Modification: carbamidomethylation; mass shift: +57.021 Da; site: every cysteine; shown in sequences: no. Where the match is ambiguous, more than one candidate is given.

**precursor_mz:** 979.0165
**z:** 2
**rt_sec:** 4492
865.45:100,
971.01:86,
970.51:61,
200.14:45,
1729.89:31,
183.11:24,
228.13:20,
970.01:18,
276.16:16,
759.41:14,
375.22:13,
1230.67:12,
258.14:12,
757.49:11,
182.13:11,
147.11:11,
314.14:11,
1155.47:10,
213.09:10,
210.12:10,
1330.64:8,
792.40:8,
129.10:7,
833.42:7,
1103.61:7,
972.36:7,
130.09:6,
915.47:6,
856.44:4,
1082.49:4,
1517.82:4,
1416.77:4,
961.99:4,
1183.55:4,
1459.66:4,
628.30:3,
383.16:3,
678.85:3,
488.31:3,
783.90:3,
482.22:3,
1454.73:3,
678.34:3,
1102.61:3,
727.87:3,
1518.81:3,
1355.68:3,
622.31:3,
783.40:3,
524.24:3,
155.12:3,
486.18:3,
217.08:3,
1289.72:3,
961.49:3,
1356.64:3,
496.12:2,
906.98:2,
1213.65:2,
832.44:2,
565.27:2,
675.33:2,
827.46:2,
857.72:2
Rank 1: QVPDTSVQETDRILVEK (0.99)
Elemental formula: C83H141N23O31; Theoretical neutral mass: 1956.0164 Da; Mass error: +1.1 ppm; Intensity explained: 78%; Bonds covered: 12 of 16; Protein match: ER membrane protein complex subunit 4 (EMC4, Q5J8M3); Position in protein: 51-67; Taxon: Homo sapiens; Neutral mass: 1956.018 Da; Order taken from the database: Q1-V2, P3-D4, E9-D11
Assigned peaks:
865.45  y15^2
971.01  parent-17^2+i
970.51  parent-17^2
200.14  a2
1729.89  y15
228.13  b2
970.01  parent-18^2
276.16  y2
759.41  y13^2
375.22  y3
1230.67  y10
258.14  y2-18
757.49  y6
147.11  y1
314.14  int. PDT
213.09  int. PD
210.12  b2-18
129.10  y1-18
130.09  y1-17
856.44  y15-18^2
1517.82  y13
1416.77  y12
628.30  b6
488.31  y4
783.90  b14-17^2+i
1102.61  y9
783.40  b14-17^2
524.24  b5-17
217.08  int. DT
1356.64  b12
1213.65  y10-17
832.44  b15-18^2

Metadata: The sample derives from Homo sapiens. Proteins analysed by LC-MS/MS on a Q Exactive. Sample conditions: method: Q Exactive, LC-MS/MS. Protein cleavage by trypsin. Fragmentation = HCD.